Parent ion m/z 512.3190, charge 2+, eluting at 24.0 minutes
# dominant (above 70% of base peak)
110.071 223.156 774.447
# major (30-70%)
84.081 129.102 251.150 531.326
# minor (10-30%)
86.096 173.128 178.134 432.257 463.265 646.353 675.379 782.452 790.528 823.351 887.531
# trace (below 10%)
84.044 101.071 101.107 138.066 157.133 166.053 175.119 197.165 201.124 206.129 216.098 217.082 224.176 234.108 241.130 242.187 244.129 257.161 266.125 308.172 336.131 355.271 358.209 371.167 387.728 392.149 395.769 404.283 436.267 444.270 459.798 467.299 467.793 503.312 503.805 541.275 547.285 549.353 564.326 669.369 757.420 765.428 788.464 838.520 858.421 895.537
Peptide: KLIKGIHQS
Confidence in the match: near certain
Molecular formula: C46H82N14O12
Theoretical neutral mass: 1022.6237 Da
Precursor mass error: -0.2 ppm
Intensity explained: 34%
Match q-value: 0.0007
Protein match: E3 ubiquitin/ISG15 ligase TRIM25 (TRIM25, Q14258)
Measured neutral mass: 1022.623 Da
Fragment assignments: 110.071: immonium H; 84.081: immonium K-NH3; 86.096: immonium L/I; 782.452: y7; 790.528: b7; 503.805: precursor-NH3++; 216.098: y2-H2O; 459.798: b8++; 669.369: y6; 371.167: y3; 217.082: y2-NH3; 895.537: y8; 242.187: b2; 541.275: y5; 234.108: y2; 308.172: int(GIH); 503.312: precursor-H2O++; 101.107: a1; 436.267: int(KGIH); 84.044: immonium Q-NH3; 224.176: b2-H2O; 395.769: b7++; 101.071: immonium Q; 355.271: b3; 765.428: y7-NH3

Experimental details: The sample derives from Homo sapiens. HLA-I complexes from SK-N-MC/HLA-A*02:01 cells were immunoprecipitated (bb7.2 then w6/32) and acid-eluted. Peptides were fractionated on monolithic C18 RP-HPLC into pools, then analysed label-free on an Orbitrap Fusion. Conditions of this sample: run type: fraction series; strain: SK-N-MC expressing HLA-A*02:01; material: cells; health: Ewing sarcoma; treatment: interferon gamma; dose: 100 IU/mL; time: 24 h; extract: HLA class I peptides (bb7.2 immunoprecipitation); fraction: 1. The peptides went into the measurement without being digested by a protease. Spectra from Orbitrap Fusion, fragmentation method HCD.